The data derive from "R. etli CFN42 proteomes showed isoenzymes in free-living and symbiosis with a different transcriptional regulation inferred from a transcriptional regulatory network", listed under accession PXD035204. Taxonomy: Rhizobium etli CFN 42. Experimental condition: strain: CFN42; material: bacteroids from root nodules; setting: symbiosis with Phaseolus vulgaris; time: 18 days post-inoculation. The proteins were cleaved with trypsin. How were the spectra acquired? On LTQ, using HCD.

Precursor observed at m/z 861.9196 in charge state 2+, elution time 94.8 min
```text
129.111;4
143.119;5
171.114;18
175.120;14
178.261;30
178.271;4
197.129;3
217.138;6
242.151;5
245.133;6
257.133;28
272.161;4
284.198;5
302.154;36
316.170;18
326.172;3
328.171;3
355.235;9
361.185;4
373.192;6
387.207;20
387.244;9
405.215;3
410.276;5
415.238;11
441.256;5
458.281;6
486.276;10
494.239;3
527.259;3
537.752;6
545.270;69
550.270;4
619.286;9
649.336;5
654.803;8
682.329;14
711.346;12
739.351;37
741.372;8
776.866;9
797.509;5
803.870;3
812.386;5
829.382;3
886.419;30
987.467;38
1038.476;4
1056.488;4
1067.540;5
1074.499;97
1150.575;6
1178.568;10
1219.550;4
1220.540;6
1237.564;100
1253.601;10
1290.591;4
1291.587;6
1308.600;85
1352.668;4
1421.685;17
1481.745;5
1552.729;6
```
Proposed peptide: VAMLAYSTFGHPSGER - firm, 99%
Modified residues: none | Molecular formula: C76H115N21O23S | Calculated monoisotopic mass: 1721.8195 Da | Mass error: +3.0 ppm | Matched intensity: 82% | Cleavages seen: 13 of 15 | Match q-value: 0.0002 | Source protein: Malate dehydrogenase (Oxaloacetate-decarboxylating) protein (tme, Q2KD75) | Order not shown by the fragments: P12-S13, G14-E15
Assignments:
```text
129.111;4 unknown
143.119;5 a2
171.114;18 b2
175.120;14 y1
178.261;30 unknown
178.271;4 unknown
197.129;3 unknown
217.138;6 internal-ML-CO
242.151;5 unknown
245.133;6 internal-ML
257.133;28 unknown
272.161;4 unknown
284.198;5 unknown
302.154;36 b3
316.170;18 internal-AML
326.172;3 unknown
328.171;3 unknown
355.235;9 unknown
361.185;4 y3
373.192;6 unknown
387.207;20 internal-AMLA
387.244;9 a4
405.215;3 unknown
410.276;5 unknown
415.238;11 b4
441.256;5 unknown
458.281;6 a5
486.276;10 b5
494.239;3 y9^2
527.259;3 y5-H2O
537.752;6 y10^2
545.270;69 y5
550.270;4 unknown
619.286;9 y11^2
649.336;5 b6
654.803;8 y12^2
682.329;14 y6
711.346;12 y13^2
739.351;37 y7
741.372;8 unknown
776.866;9 y14^2
797.509;5 unknown
803.870;3 y15-NH3^2
812.386;5 y15^2
829.382;3 unknown
886.419;30 y8
987.467;38 y9
1038.476;4 unknown
1056.488;4 y10-H2O
1067.540;5 unknown
1074.499;97 y10
1150.575;6 a11
1178.568;10 b11
1219.550;4 y11-H2O
1220.540;6 y11-NH3
1237.564;100 y11
1253.601;10 unknown
1290.591;4 y12-H2O
1291.587;6 y12-H2O+i
1308.600;85 y12
1352.668;4 unknown
1421.685;17 y13
1481.745;5 unknown
1552.729;6 y14
```